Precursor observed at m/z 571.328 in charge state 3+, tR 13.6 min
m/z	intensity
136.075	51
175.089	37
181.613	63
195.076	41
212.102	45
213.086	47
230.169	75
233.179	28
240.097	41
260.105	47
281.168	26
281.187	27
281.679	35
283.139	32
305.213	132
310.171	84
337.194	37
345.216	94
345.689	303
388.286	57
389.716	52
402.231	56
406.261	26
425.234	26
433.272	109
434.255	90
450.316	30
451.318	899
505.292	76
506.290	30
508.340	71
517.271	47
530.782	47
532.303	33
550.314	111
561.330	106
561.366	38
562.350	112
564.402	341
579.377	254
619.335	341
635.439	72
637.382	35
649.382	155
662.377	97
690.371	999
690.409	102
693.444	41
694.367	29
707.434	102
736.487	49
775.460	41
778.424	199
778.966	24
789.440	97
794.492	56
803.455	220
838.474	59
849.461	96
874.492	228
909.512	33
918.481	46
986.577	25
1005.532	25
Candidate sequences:
1. (tmtpro)-EANALAMQQK(tmtpro) (secure, 99%)
Modified residues: a TMTpro tag on the N-terminus and a TMTpro tag on K10
Calculated mass: 1710.9584 Da
Backbone bonds with an ion: 9 of 9
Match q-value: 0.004
Protein's organism: Homo sapiens
Precursor neutral mass: 1710.962 Da
Order not shown by the fragments: none
Fragment assignments:
136.075	51	?
175.089	37	?
181.613	63	?
195.076	41	?
212.102	45	?
213.086	47	?
230.169	75	?
233.179	28	?
240.097	41	?
260.105	47	internal MQ
281.168	26	?
281.187	27	?
281.679	35	y2-NH3^2+
283.139	32	?
305.213	132	intact tag
310.171	84	?
337.194	37	?
345.216	94	?
345.689	303	?
388.286	57	?
389.716	52	?
402.231	56	?
406.261	26	a1
425.234	26	?
433.272	109	?
434.255	90	b1
450.316	30	?
451.318	899	y1
505.292	76	b2
506.290	30	?
508.340	71	?
517.271	47	?
530.782	47	?
532.303	33	?
550.314	111	?
561.330	106	?
561.366	38	y2-H2O
562.350	112	y2-NH3
564.402	341	?
579.377	254	y2
619.335	341	b3
635.439	72	?
637.382	35	?
649.382	155	?
662.377	97	a4
690.371	999	b4
690.409	102	y3-NH3
693.444	41	?
694.367	29	?
707.434	102	y3
736.487	49	?
775.460	41	a5
778.424	199	?
778.966	24	?
789.440	97	?
794.492	56	?
803.455	220	b5
838.474	59	y4
849.461	96	?
874.492	228	b6
909.512	33	y5
918.481	46	?
986.577	25	?
1005.532	25	b7

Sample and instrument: Organism of origin: Homo sapiens. The study asks why Merkel cell carcinoma cells are sensitive to PRMT5 inhibition. Cells were treated with a PRMT5 inhibitor for 4, 8 or 12 days and profiled by multiplexed TMT proteomics, alongside CRISPR screening and transcriptome analysis of detained intron splicing. The sample: material: Merkel cell carcinoma cells. Proteins were cut into peptides with trypsin. Mass spectrometer: Orbitrap Eclipse. Fragmentation method: HCD.